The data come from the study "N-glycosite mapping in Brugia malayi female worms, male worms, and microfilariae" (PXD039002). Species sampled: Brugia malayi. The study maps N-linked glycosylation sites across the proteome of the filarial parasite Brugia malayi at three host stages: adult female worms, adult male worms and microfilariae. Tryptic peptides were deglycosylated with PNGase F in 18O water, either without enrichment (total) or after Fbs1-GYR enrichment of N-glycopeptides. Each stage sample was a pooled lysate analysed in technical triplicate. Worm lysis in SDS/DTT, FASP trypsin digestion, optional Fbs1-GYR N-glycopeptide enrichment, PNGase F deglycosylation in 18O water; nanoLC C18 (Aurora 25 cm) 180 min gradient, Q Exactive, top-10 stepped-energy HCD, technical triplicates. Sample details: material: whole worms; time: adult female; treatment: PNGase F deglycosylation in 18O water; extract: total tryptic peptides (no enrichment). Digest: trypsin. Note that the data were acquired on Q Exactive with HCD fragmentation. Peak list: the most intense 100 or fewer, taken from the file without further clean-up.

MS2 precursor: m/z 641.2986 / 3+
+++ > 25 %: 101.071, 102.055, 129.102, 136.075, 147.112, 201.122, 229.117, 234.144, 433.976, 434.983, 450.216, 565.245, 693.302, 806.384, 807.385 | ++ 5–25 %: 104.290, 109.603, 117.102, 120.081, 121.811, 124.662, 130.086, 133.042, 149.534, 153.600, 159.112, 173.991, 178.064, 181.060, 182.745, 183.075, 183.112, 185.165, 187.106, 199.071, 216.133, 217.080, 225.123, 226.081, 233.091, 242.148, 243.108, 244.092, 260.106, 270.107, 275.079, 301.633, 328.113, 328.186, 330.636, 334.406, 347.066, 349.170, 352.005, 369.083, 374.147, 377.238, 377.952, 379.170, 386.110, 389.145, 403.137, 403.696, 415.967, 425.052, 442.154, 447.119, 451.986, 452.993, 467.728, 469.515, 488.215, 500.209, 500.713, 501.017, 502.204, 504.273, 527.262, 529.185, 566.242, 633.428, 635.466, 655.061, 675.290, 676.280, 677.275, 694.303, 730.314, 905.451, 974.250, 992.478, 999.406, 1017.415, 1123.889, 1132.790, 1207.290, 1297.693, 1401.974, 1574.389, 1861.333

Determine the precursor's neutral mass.
Using (m/z − 1.00728) × 3, the mass is 1920.874 Da.

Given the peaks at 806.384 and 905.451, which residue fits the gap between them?
With a residue mass of 99.068, valine (V) matches the gap of 99.067.

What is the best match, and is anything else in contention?
VEVC(+57.02)NQAESVIQDTDSK - 99%

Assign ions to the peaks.
101.071 → immonium Q
102.055 → immonium E
129.102 → y1-H2O
130.086 → y1-NH3
133.042 → immonium C(cam)
147.112 → y1
159.112 → internal-SV-CO
187.106 → internal-SV
199.071 → internal-ES-H2O
201.122 → a2
216.133 → y2-H2O
217.080 → internal-ES
229.117 → b2
234.144 → y2
242.148 → internal-IQ
243.108 → internal-NQ
244.092 → internal-QD
260.106 → internal-VC(+57.02)
275.079 → internal-C(+57.02)N
328.186 → b3
349.170 → y3
374.147 → internal-VC(+57.02)N
389.145 → internal-EVC(+57.02)
403.137 → internal-C(+57.02)NQ
403.696 → y7++
450.216 → y4
488.215 → b4
502.204 → internal-VC(+57.02)NQ
565.245 → y5
675.290 → y6-H2O
676.280 → y6-NH3
693.302 → y6
694.303 → y6 isotope
730.314 → b6
806.384 → y7
807.385 → y7 isotope
905.451 → y8
992.478 → y9
999.406 → b9-H2O

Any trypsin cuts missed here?
None were missed.

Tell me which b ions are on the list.
b2, b3, b4 and b6.